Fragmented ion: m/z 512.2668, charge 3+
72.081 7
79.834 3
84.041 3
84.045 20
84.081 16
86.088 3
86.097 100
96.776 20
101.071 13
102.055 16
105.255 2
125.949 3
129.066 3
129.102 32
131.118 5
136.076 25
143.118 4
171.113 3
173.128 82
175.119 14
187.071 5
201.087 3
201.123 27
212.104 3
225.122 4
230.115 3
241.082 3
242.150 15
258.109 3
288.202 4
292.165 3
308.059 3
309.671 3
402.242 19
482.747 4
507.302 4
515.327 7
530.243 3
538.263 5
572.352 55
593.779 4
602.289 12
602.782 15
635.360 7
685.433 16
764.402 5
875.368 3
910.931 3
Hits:
* TVIQEAEEQGFKR [confident, 99%]
Mods: none
Elemental formula: C66H107N19O23
Precursor error: -0.1 ppm
Intensity explained: 61%
From protein: Chemotaxis protein CheA (cheA, P29072)
Protein positions: 153-165
Taxon: Bacillus subtilis
Measured neutral mass: 1533.779 Da
Ion assignments:
72.081 7 Imm-V
79.834 3 n/a
84.041 3 n/a
84.045 20 Imm-E-H2O
84.081 16 Imm-K-NH3
86.088 3 n/a
86.097 100 Imm-L/I
96.776 20 n/a
101.071 13 Imm-Q
102.055 16 Imm-E
105.255 2 n/a
125.949 3 n/a
129.066 3 n/a
129.102 32 n/a
131.118 5 n/a
136.076 25 n/a
143.118 4 n/a
171.113 3 n/a
173.128 82 a2
175.119 14 y1
187.071 5 n/a
201.087 3 internal EA
201.123 27 b2
212.104 3 n/a
225.122 4 n/a
230.115 3 internal QE-CO
241.082 3 n/a
242.150 15 internal IQ
258.109 3 internal QE
288.202 4 n/a
292.165 3 n/a
308.059 3 n/a
309.671 3 y5-NH3 2+
402.242 19 n/a
482.747 4 y8 2+
507.302 4 y4
515.327 7 n/a
530.243 3 n/a
538.263 5 y9-H2O 2+
572.352 55 n/a
593.779 4 n/a
602.289 12 y10-H2O 2+
602.782 15 y10-NH3 2+
635.360 7 y5
685.433 16 n/a
764.402 5 y6
875.368 3 n/a
910.931 3 n/a

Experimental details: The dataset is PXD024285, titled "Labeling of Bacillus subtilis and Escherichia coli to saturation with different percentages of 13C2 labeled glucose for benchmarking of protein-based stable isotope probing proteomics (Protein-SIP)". Species listed for the study: Escherichia coli and Bacillus subtilis subsp. subtilis 6051-HGW. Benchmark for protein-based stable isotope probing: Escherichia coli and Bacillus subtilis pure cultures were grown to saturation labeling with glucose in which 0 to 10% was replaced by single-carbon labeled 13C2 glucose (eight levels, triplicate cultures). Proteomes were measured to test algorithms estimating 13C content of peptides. Recorded for this sample: strain: ATCC 6051; material: cells; medium: Bacillus minimal medium with glucose; treatment: glucose-2-13C labeling; dose: 0% 13C2 glucose (natural abundance). The sample was digested using trypsin. Fragmentation was carried out by HCD, with Q Exactive Plus as the instrument.